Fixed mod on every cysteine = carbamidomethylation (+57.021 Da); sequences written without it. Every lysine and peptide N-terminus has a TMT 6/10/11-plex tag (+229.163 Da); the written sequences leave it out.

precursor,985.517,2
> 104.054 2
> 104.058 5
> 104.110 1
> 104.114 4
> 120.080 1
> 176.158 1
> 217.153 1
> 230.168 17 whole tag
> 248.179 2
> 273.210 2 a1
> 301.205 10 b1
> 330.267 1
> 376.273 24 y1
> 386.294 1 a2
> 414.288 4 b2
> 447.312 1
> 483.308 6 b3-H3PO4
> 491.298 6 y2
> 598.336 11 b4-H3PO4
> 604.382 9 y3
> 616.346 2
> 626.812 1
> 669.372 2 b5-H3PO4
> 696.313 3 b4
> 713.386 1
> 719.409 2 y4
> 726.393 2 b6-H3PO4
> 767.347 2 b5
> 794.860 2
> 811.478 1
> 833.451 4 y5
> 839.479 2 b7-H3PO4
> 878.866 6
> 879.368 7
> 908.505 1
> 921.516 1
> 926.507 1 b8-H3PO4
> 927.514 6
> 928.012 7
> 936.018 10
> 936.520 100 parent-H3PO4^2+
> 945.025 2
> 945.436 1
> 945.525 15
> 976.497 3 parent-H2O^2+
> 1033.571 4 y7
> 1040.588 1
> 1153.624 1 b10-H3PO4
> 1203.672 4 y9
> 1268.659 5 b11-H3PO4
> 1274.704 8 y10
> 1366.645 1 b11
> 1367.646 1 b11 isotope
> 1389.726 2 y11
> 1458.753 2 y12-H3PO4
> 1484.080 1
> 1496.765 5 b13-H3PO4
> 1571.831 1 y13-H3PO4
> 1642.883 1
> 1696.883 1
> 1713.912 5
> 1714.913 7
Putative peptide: ALS[+79.9663]DAGLSINDIDK
Est. probability: 99%
Could also be: none found
Chemical formula: C76[13C]8H143N18[15N]2O31P
Monoisotopic mass: 1969.0175 Da
Share of listed intensity explained: 71%
Cleavages seen: 11 of 13
Species: Clostridium acetobutylicum

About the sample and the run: Species: Clostridium acetobutylicum. Sample conditions: medium: P2 fermentation medium. The enzyme used for digestion was trypsin. Tandem mass spectra were obtained on Q Exactive by means of HCD fragmentation.